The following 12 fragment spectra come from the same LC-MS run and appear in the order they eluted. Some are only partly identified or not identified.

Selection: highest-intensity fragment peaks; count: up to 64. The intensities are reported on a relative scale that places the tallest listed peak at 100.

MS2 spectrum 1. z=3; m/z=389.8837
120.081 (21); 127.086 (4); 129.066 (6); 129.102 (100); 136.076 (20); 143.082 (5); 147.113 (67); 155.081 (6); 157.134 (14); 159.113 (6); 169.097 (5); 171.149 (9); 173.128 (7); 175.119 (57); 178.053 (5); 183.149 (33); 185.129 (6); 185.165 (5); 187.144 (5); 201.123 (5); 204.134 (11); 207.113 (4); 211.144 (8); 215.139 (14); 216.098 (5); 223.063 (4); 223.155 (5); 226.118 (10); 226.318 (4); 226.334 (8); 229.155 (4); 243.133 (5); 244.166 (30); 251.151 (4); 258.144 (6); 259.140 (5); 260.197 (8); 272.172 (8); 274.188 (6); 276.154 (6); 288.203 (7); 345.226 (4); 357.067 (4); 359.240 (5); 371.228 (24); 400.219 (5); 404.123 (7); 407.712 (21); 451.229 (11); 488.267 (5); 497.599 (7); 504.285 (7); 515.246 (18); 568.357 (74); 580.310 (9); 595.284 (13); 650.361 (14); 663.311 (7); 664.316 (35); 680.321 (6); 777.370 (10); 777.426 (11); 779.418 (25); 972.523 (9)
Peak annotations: {"129.10": "y1-H2O", "147.11": "y1", "244.17": "y2", "515.25": "b5", "595.28": "b6-NH3", "400.22": "b4"}
Match: KAEADPQAIPK (90%)
Monoisotopic mass: 1166.6295 Da; Error: -0.2 ppm; Matched intensity: 26%; Bond coverage: 4 of 10; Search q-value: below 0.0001; Order not fixed by the main ion series: K1-A4, P6-I9

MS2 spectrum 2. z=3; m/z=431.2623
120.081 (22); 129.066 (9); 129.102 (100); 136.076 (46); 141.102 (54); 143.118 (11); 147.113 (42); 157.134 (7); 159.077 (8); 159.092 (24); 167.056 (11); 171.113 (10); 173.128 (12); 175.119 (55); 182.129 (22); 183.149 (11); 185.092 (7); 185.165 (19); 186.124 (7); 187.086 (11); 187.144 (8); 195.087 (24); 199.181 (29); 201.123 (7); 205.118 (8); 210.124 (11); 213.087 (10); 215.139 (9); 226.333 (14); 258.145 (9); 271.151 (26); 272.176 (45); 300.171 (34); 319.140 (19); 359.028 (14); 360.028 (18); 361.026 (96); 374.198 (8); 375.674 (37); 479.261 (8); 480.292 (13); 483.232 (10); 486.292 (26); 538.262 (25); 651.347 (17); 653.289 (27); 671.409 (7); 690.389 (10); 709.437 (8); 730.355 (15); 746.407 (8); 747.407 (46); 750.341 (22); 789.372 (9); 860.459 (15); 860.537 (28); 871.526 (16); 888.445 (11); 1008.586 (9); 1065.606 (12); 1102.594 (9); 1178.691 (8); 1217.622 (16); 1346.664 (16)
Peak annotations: {"129.10": "y1-H2O", "147.11": "y1", "199.18": "a2", "486.29": "y4", "871.53": "y8", "1065.61": "y10", "258.15": "y2-H2O", "1008.59": "y9", "1178.69": "y11", "671.41": "y6"}
Match: LIGHSLGKPLEK (90%)
Monoisotopic mass: 1290.7660 Da; Error: -0.7 ppm; Matched intensity: 20%; Bond coverage: 7 of 11; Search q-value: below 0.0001; Order not fixed by the main ion series: S5-L6, G7-K8, P9-E11

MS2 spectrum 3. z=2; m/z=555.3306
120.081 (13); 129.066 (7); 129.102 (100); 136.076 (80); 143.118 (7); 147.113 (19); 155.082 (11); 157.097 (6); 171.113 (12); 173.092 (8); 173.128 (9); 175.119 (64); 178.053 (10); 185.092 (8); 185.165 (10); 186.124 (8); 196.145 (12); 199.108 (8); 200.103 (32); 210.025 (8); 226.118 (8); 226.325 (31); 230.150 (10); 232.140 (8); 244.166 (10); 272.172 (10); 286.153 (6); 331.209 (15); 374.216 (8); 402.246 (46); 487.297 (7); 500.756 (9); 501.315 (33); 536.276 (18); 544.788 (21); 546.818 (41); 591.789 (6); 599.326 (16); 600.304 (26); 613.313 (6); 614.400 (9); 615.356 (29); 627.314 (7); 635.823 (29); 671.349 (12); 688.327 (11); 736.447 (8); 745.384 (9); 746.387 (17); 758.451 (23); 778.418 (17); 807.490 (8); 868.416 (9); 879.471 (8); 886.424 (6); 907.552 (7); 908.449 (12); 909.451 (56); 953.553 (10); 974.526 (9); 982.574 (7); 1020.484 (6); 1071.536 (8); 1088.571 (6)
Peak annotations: {"175.12": "y1", "546.82": "parent-NH3++", "599.33": "y6", "953.55": "y9", "736.45": "b7", "374.22": "y3", "807.49": "b8", "286.15": "y2-NH3"}
Match: RLQLPGAAQR (90%)
Monoisotopic mass: 1108.6465 Da; Error: +0.1 ppm; Matched intensity: 15%; Bond coverage: 5 of 9; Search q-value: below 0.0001; Order not fixed by the main ion series: L2-L4, P5-A7
Likely also present: TKSQGGEPTYNVAVGR, 3+, precursor 555.29. Ions: b2 230.15, y2 232.14, y3 331.21, y4 402.25, y5 501.32, y6 615.36, b7 688.33, y7 778.42, y8 879.47, b9 886.42

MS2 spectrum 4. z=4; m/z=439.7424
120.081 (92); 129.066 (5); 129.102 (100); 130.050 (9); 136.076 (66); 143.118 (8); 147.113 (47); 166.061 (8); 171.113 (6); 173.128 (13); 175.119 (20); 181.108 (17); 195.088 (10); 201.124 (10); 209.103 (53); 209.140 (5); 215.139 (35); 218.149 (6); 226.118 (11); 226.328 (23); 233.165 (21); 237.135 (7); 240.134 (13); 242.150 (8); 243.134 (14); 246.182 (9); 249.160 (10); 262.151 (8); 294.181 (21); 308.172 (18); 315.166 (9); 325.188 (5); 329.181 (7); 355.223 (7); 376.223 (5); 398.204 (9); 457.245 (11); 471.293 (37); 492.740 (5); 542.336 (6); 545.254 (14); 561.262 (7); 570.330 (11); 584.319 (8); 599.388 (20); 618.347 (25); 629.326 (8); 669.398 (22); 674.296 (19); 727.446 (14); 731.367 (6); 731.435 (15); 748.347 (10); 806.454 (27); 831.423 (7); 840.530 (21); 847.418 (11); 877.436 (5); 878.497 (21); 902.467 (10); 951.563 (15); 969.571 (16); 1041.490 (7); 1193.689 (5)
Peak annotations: {"129.10": "y1-H2O", "147.11": "y1", "471.29": "y4", "840.53": "y7", "599.39": "y5", "674.30": "b6", "969.57": "y8", "951.56": "y8-H2O", "727.45": "y6", "545.25": "b5", "398.20": "b4-H2O", "246.18": "y2", "329.18": "b3", "1193.69": "y10-H2O", "325.19": "internal PQV"}
Match: KAESEELEIQKPQVK (99%)
Monoisotopic mass: 1754.9414 Da; Error: -0.5 ppm; Matched intensity: 31%; Bond coverage: 10 of 14; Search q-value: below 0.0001; Order not fixed by the main ion series: K1-E3, S4-E5, P12-Q13

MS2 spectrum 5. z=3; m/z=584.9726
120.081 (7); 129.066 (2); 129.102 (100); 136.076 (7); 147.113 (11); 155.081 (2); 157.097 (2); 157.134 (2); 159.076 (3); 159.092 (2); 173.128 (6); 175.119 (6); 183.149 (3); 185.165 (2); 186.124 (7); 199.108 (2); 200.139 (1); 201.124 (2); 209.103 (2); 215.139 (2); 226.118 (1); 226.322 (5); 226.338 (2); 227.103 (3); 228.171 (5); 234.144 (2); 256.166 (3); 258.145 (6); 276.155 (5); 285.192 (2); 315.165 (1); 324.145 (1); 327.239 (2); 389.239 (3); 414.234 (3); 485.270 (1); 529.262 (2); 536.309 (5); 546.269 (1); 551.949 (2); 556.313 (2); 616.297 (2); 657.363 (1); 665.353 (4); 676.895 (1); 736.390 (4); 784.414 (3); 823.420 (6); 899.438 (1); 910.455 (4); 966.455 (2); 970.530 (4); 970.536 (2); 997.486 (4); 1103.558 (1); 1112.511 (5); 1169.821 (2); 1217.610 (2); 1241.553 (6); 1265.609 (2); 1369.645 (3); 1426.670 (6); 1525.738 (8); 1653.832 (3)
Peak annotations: {"129.10": "y1-H2O", "147.11": "y1", "1525.74": "y14", "120.08": "imm(F)", "1426.67": "y13", "823.42": "y7", "258.15": "y2-H2O", "1241.55": "y11", "276.16": "y2", "536.31": "y4", "228.17": "b2", "1112.51": "y10", "997.49": "y9", "736.39": "y6", "665.35": "y5", "910.46": "y8", "1369.65": "y12", "1653.83": "y15", "414.23": "internal VGKE", "389.24": "y3", "1217.61": "b12", "551.95": "y15+++", "327.24": "b3", "285.19": "internal KVG", "315.17": "internal GKE"}
Match: VKVGKEDSSSAEFLEK (99%)
Monoisotopic mass: 1751.8941 Da; Error: +1.0 ppm; Matched intensity: 68%; Bond coverage: 15 of 15; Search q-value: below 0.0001; Order not fixed by the main ion series: none

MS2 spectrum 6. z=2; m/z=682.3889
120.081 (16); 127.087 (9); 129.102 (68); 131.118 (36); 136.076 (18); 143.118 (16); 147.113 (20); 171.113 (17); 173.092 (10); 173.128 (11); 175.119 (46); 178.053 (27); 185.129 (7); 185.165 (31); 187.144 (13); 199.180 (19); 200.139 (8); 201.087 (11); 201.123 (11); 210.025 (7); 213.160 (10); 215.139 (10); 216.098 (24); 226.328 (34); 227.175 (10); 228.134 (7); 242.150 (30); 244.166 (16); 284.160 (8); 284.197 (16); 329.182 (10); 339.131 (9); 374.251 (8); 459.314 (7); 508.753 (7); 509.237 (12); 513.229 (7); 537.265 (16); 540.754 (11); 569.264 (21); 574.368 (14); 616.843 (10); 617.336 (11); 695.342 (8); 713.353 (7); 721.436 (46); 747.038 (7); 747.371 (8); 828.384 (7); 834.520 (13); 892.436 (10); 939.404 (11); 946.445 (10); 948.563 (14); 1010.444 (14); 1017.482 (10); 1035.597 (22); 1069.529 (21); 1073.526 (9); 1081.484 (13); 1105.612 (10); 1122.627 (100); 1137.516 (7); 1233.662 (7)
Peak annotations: {"1122.63": "y10", "721.44": "y6", "175.12": "y1", "242.15": "b2", "1035.60": "y9", "120.08": "imm(F)", "574.37": "y5", "948.56": "y8", "834.52": "y7", "617.34": "y11-NH3++", "616.84": "y11-H2O++", "329.18": "b3", "374.25": "y3", "1233.66": "y11-NH3", "513.23": "b5-NH3"}
Match: LQSSNIFTVAKR (99%)
Monoisotopic mass: 1362.7619 Da; Error: +1.0 ppm; Matched intensity: 33%; Bond coverage: 8 of 11; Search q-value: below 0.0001; Order not fixed by the main ion series: L1-Q2, T8-V9, A10-K11
Likely also present: GILAADESVGSM(ox)AK, 2+, precursor 682.84. Ions: y1 147.11, b2 171.11, b3 284.20, y5 509.24, y7 695.34, y9 939.40, y10 1010.44, y11 1081.48

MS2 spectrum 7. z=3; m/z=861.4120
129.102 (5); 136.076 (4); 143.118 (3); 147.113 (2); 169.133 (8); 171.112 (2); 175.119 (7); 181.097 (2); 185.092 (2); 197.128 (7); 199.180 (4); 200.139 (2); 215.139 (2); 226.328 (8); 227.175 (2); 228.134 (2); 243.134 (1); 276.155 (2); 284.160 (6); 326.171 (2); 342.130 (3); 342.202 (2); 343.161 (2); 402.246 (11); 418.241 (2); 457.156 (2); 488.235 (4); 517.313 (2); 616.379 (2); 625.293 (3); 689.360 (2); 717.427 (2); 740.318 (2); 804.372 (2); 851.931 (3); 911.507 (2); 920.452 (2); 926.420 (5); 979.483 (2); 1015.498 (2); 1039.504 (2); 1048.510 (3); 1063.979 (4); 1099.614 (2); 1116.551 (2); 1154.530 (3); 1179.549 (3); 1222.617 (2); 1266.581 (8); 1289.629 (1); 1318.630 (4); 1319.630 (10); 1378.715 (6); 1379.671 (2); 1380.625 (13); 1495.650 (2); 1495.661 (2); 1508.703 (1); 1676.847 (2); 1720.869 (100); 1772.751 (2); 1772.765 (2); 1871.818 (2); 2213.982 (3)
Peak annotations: {"175.12": "y1", "136.08": "imm(Y)", "1015.50": "y10", "1116.55": "y11", "804.37": "b15-NH3++"}
Match: YQSAGLHC(cam)LELGHTGEAGPQAMVR (60%)
Likely also present: LTELSMQDEELMKR, 2+, precursor 861.92. Ions: b2 215.14, y7 920.45, y8 1048.51, y9 1179.55, y10 1266.58, y11 1379.67, y12 1508.70

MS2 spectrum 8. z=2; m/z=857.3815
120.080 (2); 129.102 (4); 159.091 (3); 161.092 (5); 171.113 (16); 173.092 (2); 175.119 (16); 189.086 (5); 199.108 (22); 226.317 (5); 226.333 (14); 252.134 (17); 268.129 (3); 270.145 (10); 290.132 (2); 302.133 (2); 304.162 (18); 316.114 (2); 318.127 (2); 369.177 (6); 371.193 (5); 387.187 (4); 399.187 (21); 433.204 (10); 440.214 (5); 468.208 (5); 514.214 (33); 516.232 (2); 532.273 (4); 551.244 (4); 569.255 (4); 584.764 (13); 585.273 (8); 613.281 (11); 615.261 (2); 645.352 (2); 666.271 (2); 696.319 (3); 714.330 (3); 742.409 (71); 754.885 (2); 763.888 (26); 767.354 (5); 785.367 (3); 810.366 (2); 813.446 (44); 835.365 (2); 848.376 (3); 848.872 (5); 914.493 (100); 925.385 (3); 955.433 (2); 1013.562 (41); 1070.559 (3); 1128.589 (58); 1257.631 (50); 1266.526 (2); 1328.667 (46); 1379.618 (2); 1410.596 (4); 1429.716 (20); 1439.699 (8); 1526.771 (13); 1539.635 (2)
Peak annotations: {"304.16": "y2", "175.12": "y1", "584.76": "y9++", "433.20": "y3", "848.87": "parent-NH3++", "1410.60": "b11", "848.38": "parent-H2O++", "159.09": "imm(W)", "925.39": "y7", "318.13": "b2", "120.08": "imm(F)", "615.26": "b5-H2O", "290.13": "a2", "1266.53": "y10-NH3", "1539.64": "b12", "810.37": "y6", "1379.62": "y11-NH3"}
Match: WMIDSRDEFTEER (90%)
Monoisotopic mass: 1712.7464 Da; Error: +1.2 ppm; Matched intensity: 11%; Bond coverage: 7 of 12; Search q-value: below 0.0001; Order not fixed by the main ion series: W1-M2, I3-D4, S5-R6, E8-T10
Likely also present: STPTAEDVTAPLVEER, 2+, precursor 857.93. Ions: b2 189.09, b4 387.19, y4 532.27, y5 645.35, y6 742.41, y7 813.45, y8 914.49, y9 1013.56, y10 1128.59, y11 1257.63, y12 1328.67, y13 1429.72, y14 1526.77

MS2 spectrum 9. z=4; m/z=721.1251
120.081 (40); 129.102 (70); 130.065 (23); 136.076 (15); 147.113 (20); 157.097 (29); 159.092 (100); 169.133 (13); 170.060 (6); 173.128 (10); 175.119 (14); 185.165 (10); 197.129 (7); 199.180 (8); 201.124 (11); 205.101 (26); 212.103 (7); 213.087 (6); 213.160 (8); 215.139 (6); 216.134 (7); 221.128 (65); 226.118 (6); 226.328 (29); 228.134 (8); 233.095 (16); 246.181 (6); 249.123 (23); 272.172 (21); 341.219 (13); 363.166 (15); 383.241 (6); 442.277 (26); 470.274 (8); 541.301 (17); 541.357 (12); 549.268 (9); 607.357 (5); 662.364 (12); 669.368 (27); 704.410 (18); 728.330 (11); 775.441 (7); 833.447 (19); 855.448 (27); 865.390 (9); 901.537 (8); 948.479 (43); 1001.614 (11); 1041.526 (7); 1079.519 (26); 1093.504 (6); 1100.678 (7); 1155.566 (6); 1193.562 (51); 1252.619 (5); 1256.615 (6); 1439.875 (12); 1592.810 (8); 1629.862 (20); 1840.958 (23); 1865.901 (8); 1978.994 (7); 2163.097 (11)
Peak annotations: {"159.09": "imm(W)", "129.10": "y1-H2O", "120.08": "imm(F)", "855.45": "y7", "669.37": "y6", "1840.96": "b16", "1629.86": "b14", "147.11": "y1", "541.30": "y5", "341.22": "internal QIV", "549.27": "b5", "1865.90": "y15", "470.27": "y4", "775.44": "b7", "1978.99": "y16", "1041.53": "y8", "1155.57": "y9", "246.18": "y2", "383.24": "y3", "1252.62": "y10"}
Match: FSKGEILQIVNREDPNWWQASHVK (99%)
Monoisotopic mass: 2880.4671 Da; Error: +1.5 ppm; Matched intensity: 38%; Bond coverage: 14 of 23; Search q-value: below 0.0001; Order not fixed by the main ion series: F1-E5, V10-D14
Likely also present: TFNMDEYVGLPR, 2+, precursor 721.34. Ions: y1 175.12, b2 249.12, y2 272.17, b3 363.17, y4 442.28, y6 704.41, y7 833.45, y8 948.48, y9 1079.52, y10 1193.56

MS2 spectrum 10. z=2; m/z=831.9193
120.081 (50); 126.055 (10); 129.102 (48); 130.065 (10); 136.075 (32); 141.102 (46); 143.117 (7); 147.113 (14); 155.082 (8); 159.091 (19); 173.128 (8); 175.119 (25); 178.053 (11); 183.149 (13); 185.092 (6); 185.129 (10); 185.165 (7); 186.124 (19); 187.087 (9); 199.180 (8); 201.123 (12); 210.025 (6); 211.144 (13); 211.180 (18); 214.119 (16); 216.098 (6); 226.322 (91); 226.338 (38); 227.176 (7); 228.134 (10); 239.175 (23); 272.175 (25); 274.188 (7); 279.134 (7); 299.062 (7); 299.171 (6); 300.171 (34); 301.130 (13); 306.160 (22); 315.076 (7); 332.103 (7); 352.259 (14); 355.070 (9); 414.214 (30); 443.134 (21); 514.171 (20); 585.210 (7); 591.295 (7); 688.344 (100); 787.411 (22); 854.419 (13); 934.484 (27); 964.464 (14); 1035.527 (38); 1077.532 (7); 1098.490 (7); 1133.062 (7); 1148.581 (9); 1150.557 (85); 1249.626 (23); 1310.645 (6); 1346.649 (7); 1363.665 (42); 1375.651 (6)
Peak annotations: {"688.34": "y6", "1150.56": "y10", "120.08": "imm(F)", "1363.67": "y12", "1035.53": "y9", "300.17": "b2", "414.21": "b3", "934.48": "y8", "272.18": "a2", "175.12": "y1", "1249.63": "y11", "306.16": "y2", "787.41": "y7", "159.09": "imm(W)", "186.12": "internal NV-CO", "214.12": "internal NV", "301.13": "internal WN", "591.30": "y5", "1346.65": "y12-NH3"}
Match: LWNVDTFVPVGEMR (99%)
Monoisotopic mass: 1661.8236 Da; Error: +0.3 ppm; Matched intensity: 48%; Bond coverage: 10 of 13; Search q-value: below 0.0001; Order not fixed by the main ion series: L1-W2, V10-E12

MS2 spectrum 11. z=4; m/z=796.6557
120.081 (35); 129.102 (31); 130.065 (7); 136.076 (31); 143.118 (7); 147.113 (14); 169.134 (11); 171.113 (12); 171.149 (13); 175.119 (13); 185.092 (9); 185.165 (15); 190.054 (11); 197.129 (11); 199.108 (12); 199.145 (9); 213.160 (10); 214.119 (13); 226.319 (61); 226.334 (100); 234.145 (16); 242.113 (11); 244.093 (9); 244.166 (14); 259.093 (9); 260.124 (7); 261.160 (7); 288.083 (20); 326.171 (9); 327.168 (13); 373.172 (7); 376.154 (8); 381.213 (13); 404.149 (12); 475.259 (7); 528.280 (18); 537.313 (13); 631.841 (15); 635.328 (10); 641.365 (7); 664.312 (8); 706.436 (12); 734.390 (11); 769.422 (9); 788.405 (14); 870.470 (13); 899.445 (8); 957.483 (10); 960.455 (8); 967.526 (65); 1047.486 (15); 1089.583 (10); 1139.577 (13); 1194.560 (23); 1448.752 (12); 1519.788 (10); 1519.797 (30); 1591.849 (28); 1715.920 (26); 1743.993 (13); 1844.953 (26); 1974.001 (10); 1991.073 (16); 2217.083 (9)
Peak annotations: {"967.53": "y8", "120.08": "imm(F)", "129.10": "y1-H2O", "1715.92": "b15", "1844.95": "b16", "528.28": "y4", "234.15": "y2", "631.84": "b11++", "147.11": "y1", "327.17": "internal PTQ", "381.21": "y3", "870.47": "y7", "171.15": "a2", "1139.58": "y10", "1448.75": "b12", "734.39": "internal PTQIFF", "1974.00": "b17", "1519.79": "b13", "326.17": "internal PVE", "2217.08": "b20", "244.09": "internal AGD", "199.15": "b2", "769.42": "y6", "899.45": "b8", "641.37": "y5", "373.17": "internal EKD", "475.26": "y8-H2O++"}
Match: VVEKDNDVLLHWAPVEEAGDPTQIFFSK (99%)
Monoisotopic mass: 3182.5924 Da; Error: +0.4 ppm; Matched intensity: 41%; Bond coverage: 17 of 27; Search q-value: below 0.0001; Order not fixed by the main ion series: E3-V8, L9-H11, P14-V15, G19-D20

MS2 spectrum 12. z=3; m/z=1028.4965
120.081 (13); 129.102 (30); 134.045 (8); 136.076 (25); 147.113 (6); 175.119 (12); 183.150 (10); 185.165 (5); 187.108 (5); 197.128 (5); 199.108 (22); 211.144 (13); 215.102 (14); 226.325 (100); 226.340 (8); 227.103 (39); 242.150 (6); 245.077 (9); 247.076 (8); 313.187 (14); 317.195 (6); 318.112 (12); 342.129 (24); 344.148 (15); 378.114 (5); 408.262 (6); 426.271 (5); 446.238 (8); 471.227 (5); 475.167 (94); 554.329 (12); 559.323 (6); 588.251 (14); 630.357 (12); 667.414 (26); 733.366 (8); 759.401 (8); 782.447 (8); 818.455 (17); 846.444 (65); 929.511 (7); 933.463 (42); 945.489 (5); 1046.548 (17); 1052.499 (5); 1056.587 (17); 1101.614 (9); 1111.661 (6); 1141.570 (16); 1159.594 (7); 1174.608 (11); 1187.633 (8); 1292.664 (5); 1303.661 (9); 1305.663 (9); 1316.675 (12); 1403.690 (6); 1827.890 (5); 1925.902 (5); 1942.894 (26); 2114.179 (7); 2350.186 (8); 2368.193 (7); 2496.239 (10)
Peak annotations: {"475.17": "y4", "846.44": "b7", "667.41": "internal PSKIQL", "1942.89": "b16", "136.08": "imm(Y)", "342.13": "internal PED", "1056.59": "b9", "818.46": "a7", "1141.57": "y10", "588.25": "y5", "313.19": "internal PSK", "120.08": "imm(F)", "1316.68": "b11", "554.33": "internal PSKIQ", "2496.24": "b21", "2350.19": "b20-H2O", "1187.63": "b10", "134.05": "y1", "733.37": "b6", "2368.19": "b20", "1403.69": "b12", "378.11": "y3", "426.27": "internal PSKI", "1827.89": "b15", "1925.90": "b16-NH3", "471.23": "internal PIME"}
Match: YRELNGLPIMESNYFDPSKIQLPEDD (99%)
Monoisotopic mass: 3082.4594 Da; Error: +2.7 ppm; Matched intensity: 47%; Bond coverage: 13 of 25; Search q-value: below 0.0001; Order not fixed by the main ion series: Y1-G6, P8-I9, N13-F15, P17-I20, E24-D25

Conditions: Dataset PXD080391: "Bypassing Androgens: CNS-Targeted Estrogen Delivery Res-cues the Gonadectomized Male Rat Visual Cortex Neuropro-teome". The specimen is from Rattus norvegicus. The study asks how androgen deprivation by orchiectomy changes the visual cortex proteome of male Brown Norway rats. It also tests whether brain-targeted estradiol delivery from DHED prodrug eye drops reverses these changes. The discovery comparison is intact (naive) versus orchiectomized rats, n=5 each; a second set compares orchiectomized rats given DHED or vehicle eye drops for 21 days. Experimental condition: strain: Brown Norway; material: visual cortex; treatment: orchiectomy. The peptides come from proteins digested with trypsin. Mass spectrometer used: Orbitrap Exploris 480.